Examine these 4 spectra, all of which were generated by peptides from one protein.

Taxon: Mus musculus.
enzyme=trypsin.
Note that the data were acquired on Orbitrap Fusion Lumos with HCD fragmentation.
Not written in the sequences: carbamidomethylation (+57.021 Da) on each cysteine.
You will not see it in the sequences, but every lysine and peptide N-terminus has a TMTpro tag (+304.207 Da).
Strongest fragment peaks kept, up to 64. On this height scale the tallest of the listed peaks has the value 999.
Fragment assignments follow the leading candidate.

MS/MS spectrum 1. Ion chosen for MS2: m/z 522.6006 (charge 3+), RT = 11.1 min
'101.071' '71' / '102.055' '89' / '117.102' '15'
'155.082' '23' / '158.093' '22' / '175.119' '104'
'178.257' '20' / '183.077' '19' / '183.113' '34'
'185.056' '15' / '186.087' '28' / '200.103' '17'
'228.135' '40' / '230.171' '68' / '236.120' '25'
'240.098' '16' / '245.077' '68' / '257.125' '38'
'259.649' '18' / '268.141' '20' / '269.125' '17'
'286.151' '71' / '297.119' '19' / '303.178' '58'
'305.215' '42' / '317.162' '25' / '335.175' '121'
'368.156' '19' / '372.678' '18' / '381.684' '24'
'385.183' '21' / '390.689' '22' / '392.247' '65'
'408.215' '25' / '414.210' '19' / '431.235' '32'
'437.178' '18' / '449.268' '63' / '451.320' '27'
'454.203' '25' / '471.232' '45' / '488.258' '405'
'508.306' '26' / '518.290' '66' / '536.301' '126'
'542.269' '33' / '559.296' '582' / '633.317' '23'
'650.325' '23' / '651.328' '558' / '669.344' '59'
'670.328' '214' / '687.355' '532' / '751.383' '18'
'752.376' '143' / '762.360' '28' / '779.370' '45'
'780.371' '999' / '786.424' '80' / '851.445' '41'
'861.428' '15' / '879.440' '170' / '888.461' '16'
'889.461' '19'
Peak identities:
mz,ion
175.12,y1 +R
303.18,y2 +Q
431.24,y3 +Q
488.26,y4 +G
559.30,y5 +A
687.36,y6 +Q
786.42,y7 +V
392.25,b1 +S
449.27,b2 +G
536.30,b3 +S
651.33,b4 +D
780.37,b5 +E
879.44,b6 +V
158.09,y1-NH3
286.15,y2-NH3
414.21,y3-NH3
471.23,y4-NH3
236.12,y4-NH3++
542.27,y5-NH3
670.33,y6-NH3
518.29,b3-H2O
633.32,b4-H2O
762.36,b5-H2O
861.43,b6-H2O
508.31,a3
752.38,a5
851.45,a6
186.09,GQ internal
200.10,QA internal
228.14,VQ internal
245.08,DE internal
257.13,QQ internal
385.18,QAGQ internal
101.07,Imm-Q
102.06,Imm-E
305.22,whole tag
Candidate sequences: {"SGSDEVQAGQQR": "firm, 99%"}

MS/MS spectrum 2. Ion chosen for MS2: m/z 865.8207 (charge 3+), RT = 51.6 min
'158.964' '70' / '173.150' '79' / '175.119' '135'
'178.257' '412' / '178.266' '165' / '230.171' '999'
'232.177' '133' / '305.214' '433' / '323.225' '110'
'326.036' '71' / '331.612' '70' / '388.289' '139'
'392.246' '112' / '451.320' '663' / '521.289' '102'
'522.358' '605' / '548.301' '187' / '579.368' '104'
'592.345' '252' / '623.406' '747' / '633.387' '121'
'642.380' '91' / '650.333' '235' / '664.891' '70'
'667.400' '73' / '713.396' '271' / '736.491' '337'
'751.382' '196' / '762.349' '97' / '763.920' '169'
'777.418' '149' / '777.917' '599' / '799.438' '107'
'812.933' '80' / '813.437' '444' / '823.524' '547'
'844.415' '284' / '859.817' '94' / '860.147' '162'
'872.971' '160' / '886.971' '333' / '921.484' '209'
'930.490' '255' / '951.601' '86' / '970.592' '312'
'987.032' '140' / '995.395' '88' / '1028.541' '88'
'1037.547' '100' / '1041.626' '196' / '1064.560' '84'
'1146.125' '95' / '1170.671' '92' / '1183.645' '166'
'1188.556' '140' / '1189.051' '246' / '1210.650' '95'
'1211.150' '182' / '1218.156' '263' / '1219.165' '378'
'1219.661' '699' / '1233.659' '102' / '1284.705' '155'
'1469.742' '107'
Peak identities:
mz,ion
451.32,y1 +K
522.36,y2 +A
623.41,y3 +T
736.49,y4 +L
823.52,y5 +S
970.59,y6 +F
1041.63,y7 +A
1170.67,y8 +E
1284.71,y9 +N
392.25,b1 +S
521.29,b2 +E
650.33,b3 +E
751.38,b4 +T
592.35,b5++ +K
713.40,b7++ +QN
777.92,b8++ +E
813.44,b9++ +A
886.97,b10++ +F
930.49,b11++ +S
987.03,b12++ +L
1037.55,b13++ +T
921.48,b11-H2O++
1028.54,b13-H2O++
1064.56,b14-NH3++
859.82,precursor-H2O+++
860.15,precursor-NH3+++
305.21,whole tag
Candidate sequences: {"SEETKQNEAFSLTAK": "firm, 99%"}

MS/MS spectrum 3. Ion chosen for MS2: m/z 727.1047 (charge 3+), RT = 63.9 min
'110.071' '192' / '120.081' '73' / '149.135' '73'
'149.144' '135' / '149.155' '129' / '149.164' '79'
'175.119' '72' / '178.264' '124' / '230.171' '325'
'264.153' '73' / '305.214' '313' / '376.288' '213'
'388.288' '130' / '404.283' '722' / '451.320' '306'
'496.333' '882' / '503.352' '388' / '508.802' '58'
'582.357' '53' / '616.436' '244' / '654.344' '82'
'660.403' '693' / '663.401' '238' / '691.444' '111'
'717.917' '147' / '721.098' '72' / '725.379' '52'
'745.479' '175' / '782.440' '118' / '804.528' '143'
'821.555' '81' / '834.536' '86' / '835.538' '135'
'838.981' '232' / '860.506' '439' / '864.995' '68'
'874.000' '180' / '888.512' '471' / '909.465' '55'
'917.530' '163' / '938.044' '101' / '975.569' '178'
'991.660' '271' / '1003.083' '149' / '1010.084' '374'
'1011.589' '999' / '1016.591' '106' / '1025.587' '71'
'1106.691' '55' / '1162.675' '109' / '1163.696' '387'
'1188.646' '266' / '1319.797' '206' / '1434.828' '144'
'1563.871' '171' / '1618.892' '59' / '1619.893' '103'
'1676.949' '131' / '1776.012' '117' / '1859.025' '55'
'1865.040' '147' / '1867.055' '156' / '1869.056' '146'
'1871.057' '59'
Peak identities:
mz,ion
451.32,y1 +K
821.56,y4 +LTR
991.66,y6 +AV
496.33,y6++
1106.69,y7 +D
582.36,y8++ +G
1319.80,y10 +GV
660.40,y10++
1434.83,y11 +D
717.92,y11++
1563.87,y12 +E
782.44,y12++
1676.95,y13 +I
838.98,y13++
1776.01,y14 +V
888.51,y14++
404.28,b1 +V
503.35,b2 +V
616.44,b3 +I
745.48,b4 +E
860.51,b5 +D
917.53,b6 +G
1016.59,b7 +V
1188.65,b9 +GD
865.00,b14++
691.44,y3-NH3
804.53,y4-NH3
376.29,a1
721.10,precursor-H2O+++
305.21,whole tag
Candidate sequences: {"VVIEDGVGDAVLTRK": "firm, 99%"}

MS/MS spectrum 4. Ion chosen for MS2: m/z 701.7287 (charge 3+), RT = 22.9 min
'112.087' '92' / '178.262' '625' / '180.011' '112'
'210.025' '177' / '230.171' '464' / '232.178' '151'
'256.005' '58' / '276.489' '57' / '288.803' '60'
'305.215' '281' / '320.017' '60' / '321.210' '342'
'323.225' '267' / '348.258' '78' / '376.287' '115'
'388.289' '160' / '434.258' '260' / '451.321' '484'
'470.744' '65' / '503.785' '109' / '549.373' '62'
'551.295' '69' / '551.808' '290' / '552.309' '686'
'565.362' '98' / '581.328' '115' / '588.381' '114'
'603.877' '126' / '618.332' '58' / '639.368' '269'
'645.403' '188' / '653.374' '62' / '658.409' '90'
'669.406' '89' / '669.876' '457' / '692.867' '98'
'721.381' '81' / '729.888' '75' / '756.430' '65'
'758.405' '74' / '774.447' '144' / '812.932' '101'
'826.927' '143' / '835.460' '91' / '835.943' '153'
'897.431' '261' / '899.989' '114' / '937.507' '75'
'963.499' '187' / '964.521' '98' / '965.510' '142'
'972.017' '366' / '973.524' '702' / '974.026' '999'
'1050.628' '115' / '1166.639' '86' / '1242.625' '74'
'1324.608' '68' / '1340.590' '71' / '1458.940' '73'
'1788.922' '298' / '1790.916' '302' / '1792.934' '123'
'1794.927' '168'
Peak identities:
mz,ion
451.32,y1 +K
588.38,y2 +H
645.40,y3 +G
774.45,y4 +E
603.88,y5++ +K
835.46,y9++
434.26,b1 +E
581.33,b2 +F
897.43,b5 +NSD
729.89,b7++ +KE
758.41,b8++ +G
826.93,b9++ +H
756.43,y4-H2O
721.38,b7-NH3++
305.22,whole tag
Candidate sequences: {"EFNSDKEGHK": "firm, 99%"}

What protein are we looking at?
Complement C3 (C3, P01027).